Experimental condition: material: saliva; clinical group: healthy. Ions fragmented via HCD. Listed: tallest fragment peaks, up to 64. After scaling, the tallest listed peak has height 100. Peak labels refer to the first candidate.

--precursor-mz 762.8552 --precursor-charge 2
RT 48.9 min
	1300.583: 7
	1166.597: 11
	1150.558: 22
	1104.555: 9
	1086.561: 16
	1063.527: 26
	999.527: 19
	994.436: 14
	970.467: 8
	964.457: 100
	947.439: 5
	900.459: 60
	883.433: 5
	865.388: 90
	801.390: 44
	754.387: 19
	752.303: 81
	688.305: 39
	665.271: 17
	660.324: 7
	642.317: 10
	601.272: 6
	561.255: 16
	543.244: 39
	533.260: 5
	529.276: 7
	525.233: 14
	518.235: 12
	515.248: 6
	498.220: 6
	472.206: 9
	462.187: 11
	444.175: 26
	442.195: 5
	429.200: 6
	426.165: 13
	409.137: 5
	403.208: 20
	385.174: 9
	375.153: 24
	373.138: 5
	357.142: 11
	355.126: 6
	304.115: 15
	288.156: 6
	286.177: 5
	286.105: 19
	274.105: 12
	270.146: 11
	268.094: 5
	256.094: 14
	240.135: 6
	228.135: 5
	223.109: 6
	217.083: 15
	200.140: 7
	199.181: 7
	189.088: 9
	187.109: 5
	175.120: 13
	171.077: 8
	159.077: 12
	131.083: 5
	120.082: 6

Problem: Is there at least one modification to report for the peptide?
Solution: Reportable modification: yes; oxidation on M10.

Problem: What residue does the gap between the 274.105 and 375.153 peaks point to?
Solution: The distance between the peaks is 101.048, which fits the residue mass of threonine (T), 101.048.

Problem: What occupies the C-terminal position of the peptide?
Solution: That is arginine (R).

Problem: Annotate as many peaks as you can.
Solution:
y1: 175.12
y3: 403.21
y4: 518.24
y5: 665.27
y6: 752.30
y7: 865.39
y8: 964.46
y9: 1063.53
y10: 1150.56
b2: 159.08
b3: 274.11
b4: 375.15
b5: 462.19
b6: 561.26
b7: 660.32
y5-CH4SO: 601.27
y6-CH4SO: 688.31
y7-CH4SO: 801.39
y8-CH4SO: 900.46
y8-NH3: 947.44
y9-CH4SO: 999.53
y10-CH4SO: 1086.56
b3-H2O: 256.09
b4-H2O: 357.14
b5-H2O: 444.18
b6-H2O: 543.24
b7-H2O: 642.32
a2: 131.08
a6: 533.26
internal TS-H2O: 171.08
internal SV: 187.11
internal TS: 189.09
internal DT: 217.08
internal TSV-H2O: 270.15
internal SDT-H2O: 286.11
internal SVV: 286.18
internal TSV: 288.16
internal SDT: 304.12

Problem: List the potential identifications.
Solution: ASDTSVVLSM(ox)DNNR - confident, 99%